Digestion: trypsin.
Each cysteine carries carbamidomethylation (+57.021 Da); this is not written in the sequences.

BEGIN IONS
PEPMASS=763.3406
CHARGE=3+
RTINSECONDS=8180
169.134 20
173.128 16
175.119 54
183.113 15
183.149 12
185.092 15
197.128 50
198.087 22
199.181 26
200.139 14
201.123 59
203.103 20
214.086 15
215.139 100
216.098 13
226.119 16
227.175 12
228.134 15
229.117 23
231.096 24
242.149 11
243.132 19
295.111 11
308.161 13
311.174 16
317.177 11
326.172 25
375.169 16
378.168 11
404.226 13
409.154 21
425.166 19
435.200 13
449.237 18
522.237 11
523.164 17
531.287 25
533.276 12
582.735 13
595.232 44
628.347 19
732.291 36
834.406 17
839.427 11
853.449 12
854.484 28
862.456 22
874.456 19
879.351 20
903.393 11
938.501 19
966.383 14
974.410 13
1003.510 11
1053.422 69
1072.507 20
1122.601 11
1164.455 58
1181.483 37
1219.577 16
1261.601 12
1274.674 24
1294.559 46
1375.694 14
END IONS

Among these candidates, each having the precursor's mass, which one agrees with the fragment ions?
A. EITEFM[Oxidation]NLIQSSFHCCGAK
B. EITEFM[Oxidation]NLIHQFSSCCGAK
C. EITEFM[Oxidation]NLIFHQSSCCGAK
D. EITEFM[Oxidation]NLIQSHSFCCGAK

A, peptide EITEFM[Oxidation]NLIQSSFHCCGAK. For the b and y ions, the match counts are 9 for A, 5 for B, 5 for C and 7 for D.

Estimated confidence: 99%
Ion assignments: 200.139 (y2-H2O); 201.123 (y2-NH3); 215.139 (a2); 243.132 (b2); 326.172 (b3-H2O); 375.169 (int. M[Oxidation]NL); 409.154 (int. FM[Oxidation]N); 435.200 (y4); 522.237 (int. FM[Oxidation]NL); 582.735 (y10-NH3^2); 595.232 (y5); 732.291 (y6); 879.351 (y7); 966.383 (y8); 1053.422 (y9); 1164.455 (y10-NH3); 1181.483 (y10); 1294.559 (y11)